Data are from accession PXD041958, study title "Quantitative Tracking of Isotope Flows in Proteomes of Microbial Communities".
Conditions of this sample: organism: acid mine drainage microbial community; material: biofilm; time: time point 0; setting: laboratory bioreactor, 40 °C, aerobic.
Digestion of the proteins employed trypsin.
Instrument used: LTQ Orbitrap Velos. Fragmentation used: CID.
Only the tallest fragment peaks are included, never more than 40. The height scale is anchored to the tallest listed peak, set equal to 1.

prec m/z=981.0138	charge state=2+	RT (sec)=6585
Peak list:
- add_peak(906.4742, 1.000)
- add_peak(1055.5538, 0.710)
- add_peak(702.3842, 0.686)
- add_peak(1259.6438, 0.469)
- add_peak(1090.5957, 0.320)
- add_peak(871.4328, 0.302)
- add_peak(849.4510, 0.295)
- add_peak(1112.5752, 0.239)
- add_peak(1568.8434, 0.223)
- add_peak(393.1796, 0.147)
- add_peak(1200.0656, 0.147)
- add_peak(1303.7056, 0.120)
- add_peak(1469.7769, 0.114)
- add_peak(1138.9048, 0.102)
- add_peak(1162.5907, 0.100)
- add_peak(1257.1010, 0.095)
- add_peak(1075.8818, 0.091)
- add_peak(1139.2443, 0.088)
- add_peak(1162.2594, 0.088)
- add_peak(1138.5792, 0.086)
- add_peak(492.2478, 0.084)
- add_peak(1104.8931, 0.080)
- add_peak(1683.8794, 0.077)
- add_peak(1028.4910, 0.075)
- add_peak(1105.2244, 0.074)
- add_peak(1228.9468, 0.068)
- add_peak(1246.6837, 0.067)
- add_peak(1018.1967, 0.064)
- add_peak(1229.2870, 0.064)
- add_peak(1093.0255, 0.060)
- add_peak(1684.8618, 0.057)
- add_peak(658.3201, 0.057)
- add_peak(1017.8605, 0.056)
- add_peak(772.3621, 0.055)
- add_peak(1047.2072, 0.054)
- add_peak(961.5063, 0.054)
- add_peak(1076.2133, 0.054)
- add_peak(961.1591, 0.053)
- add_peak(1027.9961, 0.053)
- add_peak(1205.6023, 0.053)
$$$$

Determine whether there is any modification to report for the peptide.
No modification to report.

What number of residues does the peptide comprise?
Its length is 20 residues.

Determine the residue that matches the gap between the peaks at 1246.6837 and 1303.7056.
Observed difference: 57.0219. Matching residue: glycine (G). Residue mass: 57.0215.

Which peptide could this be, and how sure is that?
GVVEAMAGGVLAGFPIVDMK
Confidence: high

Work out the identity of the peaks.
y3	393.1796
y4	492.2478
b7	658.3201
y6	702.3842
b9	772.3621
y7	849.4510
b10	871.4328
y8	906.4742
b12	1055.5538
y10	1090.5957
b13	1112.5752
y12	1246.6837
b14	1259.6438
y13	1303.7056
b16	1469.7769
b17	1568.8434
b18	1683.8794

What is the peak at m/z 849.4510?
m/z 849.4510 represents y7, namely the last 7 residues (FPIVDMK), charge 1+.